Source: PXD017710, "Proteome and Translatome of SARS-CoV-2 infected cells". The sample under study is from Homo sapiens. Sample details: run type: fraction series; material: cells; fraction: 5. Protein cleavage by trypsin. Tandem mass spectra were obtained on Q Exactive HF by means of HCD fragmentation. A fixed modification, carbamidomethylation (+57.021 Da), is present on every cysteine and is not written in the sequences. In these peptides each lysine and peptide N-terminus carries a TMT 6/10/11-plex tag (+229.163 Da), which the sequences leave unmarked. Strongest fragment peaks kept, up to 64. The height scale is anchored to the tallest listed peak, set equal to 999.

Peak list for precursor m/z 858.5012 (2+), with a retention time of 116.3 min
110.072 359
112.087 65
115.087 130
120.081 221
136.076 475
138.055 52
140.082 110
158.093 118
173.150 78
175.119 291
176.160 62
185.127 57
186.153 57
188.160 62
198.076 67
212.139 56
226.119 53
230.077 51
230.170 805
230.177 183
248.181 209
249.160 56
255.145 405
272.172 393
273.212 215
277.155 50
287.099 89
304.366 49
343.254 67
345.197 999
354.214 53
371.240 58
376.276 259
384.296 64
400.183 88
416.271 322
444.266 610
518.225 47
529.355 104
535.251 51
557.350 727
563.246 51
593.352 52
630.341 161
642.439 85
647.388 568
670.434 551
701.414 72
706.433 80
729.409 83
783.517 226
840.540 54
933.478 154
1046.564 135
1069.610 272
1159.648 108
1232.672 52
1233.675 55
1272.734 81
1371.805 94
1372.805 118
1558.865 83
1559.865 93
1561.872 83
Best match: DVLLLGNDYIVPR
Probability correct: 99%
Elemental formula: C76[13C]4H131N18[15N]O22; Share of listed intensity explained: 72%; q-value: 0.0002; Species: Homo sapiens; Measured neutral mass: 1714.988 Da; Order not fixed by the main ion series: N7-D8
Ion assignments:
ion	m/z
y1 +R	175.12
y2 +P	272.17
y3 +V	371.24
y5 +YI	647.39
y8 +GND	933.48
y9 +L	1046.56
y10 +L	1159.65
y11 +L	1272.73
y12 +V	1371.81
b1 +D	345.20
b2 +V	444.27
b3 +L	557.35
b4 +L	670.43
b5 +L	783.52
b6 +G	840.54
b8 +ND	1069.61
b9 +Y	1232.67
y1-NH3	158.09
y2-NH3	255.15
y3-NH3	354.21
a2	416.27
a3	529.36
a4	642.44
int(ND)	230.08
int(YI-CO)	249.16
int(YI)	277.16
int(GND)	287.10
int(LGND)	400.18
immonium R-NH3	112.09
immonium Y	136.08
intact tag	230.17
b9 isotope	1233.68
y12 isotope	1372.81